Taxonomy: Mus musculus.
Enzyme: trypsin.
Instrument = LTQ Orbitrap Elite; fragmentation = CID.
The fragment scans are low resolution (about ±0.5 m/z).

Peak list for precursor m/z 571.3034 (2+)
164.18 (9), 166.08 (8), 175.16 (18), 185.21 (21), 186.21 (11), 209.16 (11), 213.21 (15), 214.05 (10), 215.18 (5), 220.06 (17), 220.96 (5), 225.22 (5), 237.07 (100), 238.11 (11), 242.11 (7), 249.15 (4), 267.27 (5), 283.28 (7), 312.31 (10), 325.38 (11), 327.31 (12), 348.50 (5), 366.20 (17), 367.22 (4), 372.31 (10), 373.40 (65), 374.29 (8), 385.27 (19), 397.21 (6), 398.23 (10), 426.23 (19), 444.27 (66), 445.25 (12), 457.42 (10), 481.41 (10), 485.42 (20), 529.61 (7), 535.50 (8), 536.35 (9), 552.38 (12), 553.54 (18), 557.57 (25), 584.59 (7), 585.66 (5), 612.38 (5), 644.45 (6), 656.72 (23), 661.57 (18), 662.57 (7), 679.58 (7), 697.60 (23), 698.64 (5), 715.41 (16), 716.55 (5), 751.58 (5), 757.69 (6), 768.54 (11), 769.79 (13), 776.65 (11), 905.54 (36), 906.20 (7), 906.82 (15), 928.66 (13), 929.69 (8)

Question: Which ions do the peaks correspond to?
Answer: 175.16 -> y1+, 385.27 -> y3+, 661.57 -> y5+, 905.54 -> y7+, 237.07 -> b2+, 366.20 -> b3+, 444.27 -> y7-H2O++, 209.16 -> a2+, 662.57 -> y5+ isotope

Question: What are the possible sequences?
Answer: VHEDYLPIR, probability 99%

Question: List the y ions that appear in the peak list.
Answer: y1, y3, y5 and y7.

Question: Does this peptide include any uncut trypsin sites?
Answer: It has none.

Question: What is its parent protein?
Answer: Sperm microtubule associated protein 2-like (Spmap2l, Q9DA15), residues 386 to 394.